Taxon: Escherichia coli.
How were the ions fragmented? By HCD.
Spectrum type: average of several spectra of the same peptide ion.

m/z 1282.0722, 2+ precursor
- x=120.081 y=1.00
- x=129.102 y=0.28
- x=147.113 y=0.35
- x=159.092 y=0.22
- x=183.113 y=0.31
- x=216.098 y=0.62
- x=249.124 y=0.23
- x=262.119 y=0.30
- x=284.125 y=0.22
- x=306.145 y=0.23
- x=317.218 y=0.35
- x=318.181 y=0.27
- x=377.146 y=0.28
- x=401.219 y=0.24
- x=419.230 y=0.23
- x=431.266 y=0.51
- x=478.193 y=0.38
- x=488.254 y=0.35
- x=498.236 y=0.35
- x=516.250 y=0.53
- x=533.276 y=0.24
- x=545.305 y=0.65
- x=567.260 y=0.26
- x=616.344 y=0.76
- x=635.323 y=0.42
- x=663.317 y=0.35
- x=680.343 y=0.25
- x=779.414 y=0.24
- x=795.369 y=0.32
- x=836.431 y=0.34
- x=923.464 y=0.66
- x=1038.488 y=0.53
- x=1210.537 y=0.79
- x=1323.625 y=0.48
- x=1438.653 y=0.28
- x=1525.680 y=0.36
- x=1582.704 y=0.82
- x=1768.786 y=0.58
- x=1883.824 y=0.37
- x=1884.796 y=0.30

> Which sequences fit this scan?
IGFTNFDWGSDLGDDSGYANNGIK (confidence 0.99)

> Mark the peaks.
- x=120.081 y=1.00 [immonium F]
- x=129.102 y=0.28 [y1-H2O]
- x=147.113 y=0.35 [y1]
- x=159.092 y=0.22 [immonium W]
- x=183.113 y=0.31 [unknown]
- x=216.098 y=0.62 [internal TN]
- x=249.124 y=0.23 [internal FT]
- x=262.119 y=0.30 [internal NF]
- x=284.125 y=0.22 [unknown]
- x=306.145 y=0.23 [internal GFT]
- x=317.218 y=0.35 [y3]
- x=318.181 y=0.27 [b3]
- x=377.146 y=0.28 [internal NFD]
- x=401.219 y=0.24 [b4-H2O]
- x=419.230 y=0.23 [b4]
- x=431.266 y=0.51 [y4]
- x=478.193 y=0.38 [internal TNFD]
- x=488.254 y=0.35 [unknown]
- x=498.236 y=0.35 [unknown]
- x=516.250 y=0.53 [b5-NH3]
- x=533.276 y=0.24 [b5]
- x=545.305 y=0.65 [y5]
- x=567.260 y=0.26 [unknown]
- x=616.344 y=0.76 [y6]
- x=635.323 y=0.42 [unknown]
- x=663.317 y=0.35 [b6-NH3]
- x=680.343 y=0.25 [b6]
- x=779.414 y=0.24 [y7]
- x=795.369 y=0.32 [b7]
- x=836.431 y=0.34 [y8]
- x=923.464 y=0.66 [y9]
- x=1038.488 y=0.53 [b9]
- x=1210.537 y=0.79 [y12]
- x=1323.625 y=0.48 [y13]
- x=1438.653 y=0.28 [y14]
- x=1525.680 y=0.36 [b14]
- x=1582.704 y=0.82 [y16]
- x=1768.786 y=0.58 [y17]
- x=1883.824 y=0.37 [y18]
- x=1884.796 y=0.30 [unknown]